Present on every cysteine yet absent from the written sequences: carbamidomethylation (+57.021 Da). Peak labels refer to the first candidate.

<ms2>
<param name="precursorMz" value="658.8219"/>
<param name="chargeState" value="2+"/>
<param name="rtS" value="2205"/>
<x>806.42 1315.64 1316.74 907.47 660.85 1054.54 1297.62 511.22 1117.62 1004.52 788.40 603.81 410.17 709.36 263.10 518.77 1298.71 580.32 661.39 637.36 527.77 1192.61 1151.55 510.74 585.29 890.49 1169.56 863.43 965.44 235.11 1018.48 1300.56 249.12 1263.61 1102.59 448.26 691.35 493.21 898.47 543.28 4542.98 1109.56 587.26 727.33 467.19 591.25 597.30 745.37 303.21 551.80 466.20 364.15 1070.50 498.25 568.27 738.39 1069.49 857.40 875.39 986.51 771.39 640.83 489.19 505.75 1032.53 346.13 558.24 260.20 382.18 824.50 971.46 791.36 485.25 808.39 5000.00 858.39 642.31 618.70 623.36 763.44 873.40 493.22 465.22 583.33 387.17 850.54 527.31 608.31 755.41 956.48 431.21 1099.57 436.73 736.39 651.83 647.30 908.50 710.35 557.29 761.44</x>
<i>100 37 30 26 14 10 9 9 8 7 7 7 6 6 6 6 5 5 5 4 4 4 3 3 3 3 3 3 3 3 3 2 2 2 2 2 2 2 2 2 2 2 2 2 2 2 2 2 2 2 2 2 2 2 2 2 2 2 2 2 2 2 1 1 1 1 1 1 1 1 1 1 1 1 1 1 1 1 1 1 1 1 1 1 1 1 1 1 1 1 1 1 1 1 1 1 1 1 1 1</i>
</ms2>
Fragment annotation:
- y2, 303.21
- y4, 580.32
- y5, 709.36
- y6, 806.42
- y7, 907.47
- y8, 1054.54
- y8^2+, 527.77
- y9, 1169.56
- y9^2+, 585.29
- b2, 263.10
- b3, 410.17
- b4, 511.22
- y5-18, 691.35
- y8-18^2+, 518.77
- y9-18, 1151.55
- b4-18, 493.21
- a2, 235.11
- a3, 382.18
- internal FT, 249.12
- internal DFT, 364.15
Putative peptide: FDFTPENYKR [99%]
Modified residues: none; Chemical formula: C61H85N15O18; Theoretical neutral mass: 1315.6197 Da; Precursor mass error: +7.2 ppm; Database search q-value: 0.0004; Observed mass: 1315.629 Da; Residues whose order the peaks leave open: N7-Y8, K9-R10

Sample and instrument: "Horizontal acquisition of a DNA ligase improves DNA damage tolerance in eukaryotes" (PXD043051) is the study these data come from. The sample was taken from Adineta vaga. Conditions of this sample: material: whole animal soluble protein extract. The protein sample was treated with trypsin for digestion. Note that the instrument was timsTOF Pro.